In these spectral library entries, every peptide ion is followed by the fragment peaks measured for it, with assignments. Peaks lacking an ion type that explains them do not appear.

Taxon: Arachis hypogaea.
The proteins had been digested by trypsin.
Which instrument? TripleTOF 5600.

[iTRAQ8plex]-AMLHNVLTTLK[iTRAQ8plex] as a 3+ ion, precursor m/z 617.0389
#1 110.072 ... 67% = immonium H
#2 305.214 ... 16% = intact tag
#3 376.251 ... 28% = b1
#4 451.314 ... 100% = y1
#5 507.297 ... 28% = b2
#6 564.402 ... 16% = y2
#7 592.373 ... 11% = a3
#8 620.384 ... 23% = b3
#9 665.441 ... 13% = y3
#10 757.432 ... 23% = b4
#11 871.464 ... 55% = b5
#12 942.543 ... 11% = a6
#13 970.561 ... 15% = b6
#14 1083.618 ... 11% = b7
Confidence: 0.99